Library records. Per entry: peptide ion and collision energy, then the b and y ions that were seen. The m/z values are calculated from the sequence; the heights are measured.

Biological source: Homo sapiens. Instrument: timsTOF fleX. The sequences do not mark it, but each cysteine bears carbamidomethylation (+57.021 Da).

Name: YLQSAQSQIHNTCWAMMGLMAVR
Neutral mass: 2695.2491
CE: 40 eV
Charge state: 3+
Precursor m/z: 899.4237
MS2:
778.373, 70.8 <b7+>; 839.378, 24.5 <y14++>; 894.910, 11.3 <b15++>; 895.920, 48.1 <y15++>; 908.451, 12.3 <y8+>; 959.949, 49.0 <y16++>; 960.430, 43.4 <b16++>; 979.489, 71.7 <y9+>
1003.465, 100.0 <y17++>; 1025.950, 66.0 <b17++>; 1067.494, 46.2 <y18++>; 1103.013, 23.6 <y19++>; 1146.529, 9.4 <y20++>

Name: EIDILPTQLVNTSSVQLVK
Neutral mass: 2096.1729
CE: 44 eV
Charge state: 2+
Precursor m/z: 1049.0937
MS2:
861.504, 60.9 <y8+>; 910.488, 56.2 <b8+>; 975.547, 100.0 <y9+>; 1023.572, 46.9 <b9+>; 1074.615, 76.6 <y10+>; 1122.641, 34.4 <b10+>

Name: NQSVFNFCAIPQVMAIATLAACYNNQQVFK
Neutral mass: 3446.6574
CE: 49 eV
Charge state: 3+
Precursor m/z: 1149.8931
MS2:
837.389, 19.7 <b7+>; 997.420, 53.0 <b8+>; 1040.516, 100.0 <y8+>; 1068.457, 40.9 <b9+>

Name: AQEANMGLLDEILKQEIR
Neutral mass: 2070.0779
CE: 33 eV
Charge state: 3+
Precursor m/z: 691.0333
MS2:
827.927, 100.0 <b15++>; 871.977, 42.3 <y15++>; 899.567, 74.2 <y7+>; 936.498, 10.3 <y16++>; 1143.637, 20.6 <y9+>; 1256.721, 23.7 <y10+>

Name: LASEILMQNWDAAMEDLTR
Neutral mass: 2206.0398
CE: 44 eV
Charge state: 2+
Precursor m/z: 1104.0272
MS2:
758.412, 18.5 <b7+>; 886.470, 44.6 <b8+>; 906.435, 40.0 <y8+>; 1000.513, 46.1 <b9+>; 1021.462, 100.0 <y9+>

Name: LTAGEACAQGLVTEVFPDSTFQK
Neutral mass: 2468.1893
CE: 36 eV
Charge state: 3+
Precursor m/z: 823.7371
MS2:
822.399, 21.4 <y7+>; 959.425, 53.6 <b10+>; 969.468, 100.0 <y8+>; 1068.536, 17.9 <y9+>; 1072.509, 58.9 <b11+>

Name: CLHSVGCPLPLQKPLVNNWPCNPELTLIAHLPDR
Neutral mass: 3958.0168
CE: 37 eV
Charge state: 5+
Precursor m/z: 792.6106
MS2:
498.213, 79.1 <b4+>; 794.410, 66.1 <b14++>; 814.333, 70.9 <b7+>; 873.454, 95.2 <y15++>; 900.487, 62.9 <b16++>; 934.547, 37.1 <y8+>; 957.508, 37.1 <b17++>; 1014.530, 100.0 <b18++>
1023.515, 79.1 <y17++>; 1024.470, 64.5 <b9+>; 1035.595, 54.8 <y9+>

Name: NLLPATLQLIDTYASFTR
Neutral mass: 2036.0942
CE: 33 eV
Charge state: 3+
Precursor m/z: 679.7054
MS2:
423.211, 64.2 <y7++>; 848.949, 14.2 <y15++>; 851.499, 69.2 <b8+>; 905.491, 47.5 <y16++>; 960.442, 100.0 <y8+>; 964.583, 63.3 <b9+>; 1073.526, 48.3 <y9+>

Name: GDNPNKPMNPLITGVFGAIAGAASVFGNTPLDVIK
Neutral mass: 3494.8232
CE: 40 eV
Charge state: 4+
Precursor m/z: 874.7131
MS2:
723.342, 66.3 <b7+>; 725.361, 47.9 <b14++>; 785.477, 45.9 <y7+>; 854.383, 43.9 <b8+>; 876.941, 100.0 <b17++>; 899.520, 39.8 <y8+>; 912.459, 83.7 <b18++>; 956.541, 92.9 <y9+>
968.425, 73.5 <b9+>; 974.531, 52.1 <y20++>; 1004.520, 23.5 <b20++>; 1024.065, 11.2 <y21++>; 1033.030, 54.1 <b21++>; 1052.575, 40.8 <y22++>; 1068.549, 49.0 <b22++>; 1103.099, 69.4 <y23++>
1103.609, 75.5 <y10+>; 1178.562, 58.2 <b11+>; 1202.678, 55.1 <y11+>

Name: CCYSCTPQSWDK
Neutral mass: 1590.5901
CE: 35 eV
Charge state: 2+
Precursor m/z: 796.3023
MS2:
484.132, 60.5 <b3+>; 861.410, 77.6 <y7+>; 929.295, 21.1 <b7+>; 1021.441, 100.0 <y8+>; 1057.354, 65.8 <b8+>; 1108.473, 65.8 <y9+>